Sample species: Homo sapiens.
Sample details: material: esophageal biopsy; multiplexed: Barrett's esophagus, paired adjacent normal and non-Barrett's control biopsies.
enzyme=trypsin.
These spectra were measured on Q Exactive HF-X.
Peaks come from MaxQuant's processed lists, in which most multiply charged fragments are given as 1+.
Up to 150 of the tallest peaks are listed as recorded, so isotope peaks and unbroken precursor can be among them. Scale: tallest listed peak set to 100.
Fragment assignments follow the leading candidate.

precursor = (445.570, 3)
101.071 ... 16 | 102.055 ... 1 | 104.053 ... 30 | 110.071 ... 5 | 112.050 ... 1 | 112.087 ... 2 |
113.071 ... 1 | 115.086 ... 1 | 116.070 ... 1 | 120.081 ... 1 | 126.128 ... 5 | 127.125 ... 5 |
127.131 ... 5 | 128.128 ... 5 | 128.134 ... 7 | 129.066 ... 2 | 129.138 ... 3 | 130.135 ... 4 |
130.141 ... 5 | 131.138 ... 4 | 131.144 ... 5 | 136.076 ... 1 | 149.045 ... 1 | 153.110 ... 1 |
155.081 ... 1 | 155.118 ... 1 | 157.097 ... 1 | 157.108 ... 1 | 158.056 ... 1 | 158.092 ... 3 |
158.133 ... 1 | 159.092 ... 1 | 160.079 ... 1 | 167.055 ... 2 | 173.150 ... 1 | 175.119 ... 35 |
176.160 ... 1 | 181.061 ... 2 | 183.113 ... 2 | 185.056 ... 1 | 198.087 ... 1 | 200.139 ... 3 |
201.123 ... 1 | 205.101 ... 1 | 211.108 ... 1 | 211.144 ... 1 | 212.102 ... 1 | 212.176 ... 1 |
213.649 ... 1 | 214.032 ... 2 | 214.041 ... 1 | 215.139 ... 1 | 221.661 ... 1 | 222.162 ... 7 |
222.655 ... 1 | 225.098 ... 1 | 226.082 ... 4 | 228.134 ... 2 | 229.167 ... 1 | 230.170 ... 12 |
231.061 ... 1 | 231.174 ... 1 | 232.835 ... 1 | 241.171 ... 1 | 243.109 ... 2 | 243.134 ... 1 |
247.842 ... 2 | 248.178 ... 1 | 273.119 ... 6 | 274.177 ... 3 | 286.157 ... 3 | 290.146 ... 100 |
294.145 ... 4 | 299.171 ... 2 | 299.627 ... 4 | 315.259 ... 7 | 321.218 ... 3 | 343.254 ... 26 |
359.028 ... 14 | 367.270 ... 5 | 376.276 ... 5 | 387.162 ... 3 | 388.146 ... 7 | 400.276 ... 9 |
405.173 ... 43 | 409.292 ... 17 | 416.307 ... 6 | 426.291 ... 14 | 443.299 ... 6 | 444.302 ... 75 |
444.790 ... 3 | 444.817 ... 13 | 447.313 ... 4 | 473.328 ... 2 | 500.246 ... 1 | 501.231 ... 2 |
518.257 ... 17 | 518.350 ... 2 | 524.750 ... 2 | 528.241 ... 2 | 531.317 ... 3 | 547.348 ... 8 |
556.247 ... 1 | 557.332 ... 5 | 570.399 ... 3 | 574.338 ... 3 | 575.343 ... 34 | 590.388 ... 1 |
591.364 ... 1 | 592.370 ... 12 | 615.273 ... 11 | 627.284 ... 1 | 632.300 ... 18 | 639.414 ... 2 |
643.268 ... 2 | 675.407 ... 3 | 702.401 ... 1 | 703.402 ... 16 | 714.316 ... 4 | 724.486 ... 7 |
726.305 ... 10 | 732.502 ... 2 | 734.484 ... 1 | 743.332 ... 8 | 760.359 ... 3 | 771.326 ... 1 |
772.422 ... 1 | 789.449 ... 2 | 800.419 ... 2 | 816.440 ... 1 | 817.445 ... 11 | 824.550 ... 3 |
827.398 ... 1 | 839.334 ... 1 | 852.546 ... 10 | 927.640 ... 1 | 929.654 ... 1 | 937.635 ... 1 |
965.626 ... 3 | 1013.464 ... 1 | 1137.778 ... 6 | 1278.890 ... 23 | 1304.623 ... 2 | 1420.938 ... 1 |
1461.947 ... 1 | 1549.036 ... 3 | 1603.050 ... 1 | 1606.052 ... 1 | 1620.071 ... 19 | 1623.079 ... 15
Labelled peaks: 175.12 is y1 +R, 290.15 is y2 +D, 405.17 is y3 +N[Deamidated], 518.26 is y4 +L, 632.30 is y5 +N, 760.36 is y6 +Q, 343.25 is b1 +[TMT6plex]-I, 575.34 is b3 +TM, 703.40 is b4 +Q, 817.45 is b5 +N, 157.11 is y1-H2O, 158.09 is y1-NH3, 273.12 is y2-NH3, 387.16 is y3-H2O, 388.15 is y3-NH3, 500.25 is y4-H2O, 501.23 is y4-NH3, 615.27 is y5-NH3, 743.33 is y6-NH3, 426.29 is b2-H2O, 557.33 is b3-H2O, 800.42 is b5-NH3, 315.26 is a1, 416.31 is a2, 547.35 is a3, 675.41 is a4, 789.45 is a5, 200.14 is NL-CO internal, 228.13 is NL internal, 231.06 is N[Deamidated]D internal, 243.11 is QN internal, 101.07 is Q immonium, 104.05 is M immonium, 112.09 is R-NH3 immonium, 230.17 is tag ion, 126.13 is reporter, 127.13 is reporter, 127.13 is reporter, 128.13 is reporter, 128.13 is reporter, 129.14 is reporter, 130.14 is reporter, 130.14 is reporter, 131.14 is reporter, 131.14 is reporter, 231.17 is tag ion 13C
Peptide candidates:
- [TMT6plex]-ITMQNLN[Deamidated]DR [0.50]
- [TMT6plex]-LTMQNLN[Deamidated]DR [0.50]
Measured neutral mass: 1333.688 Da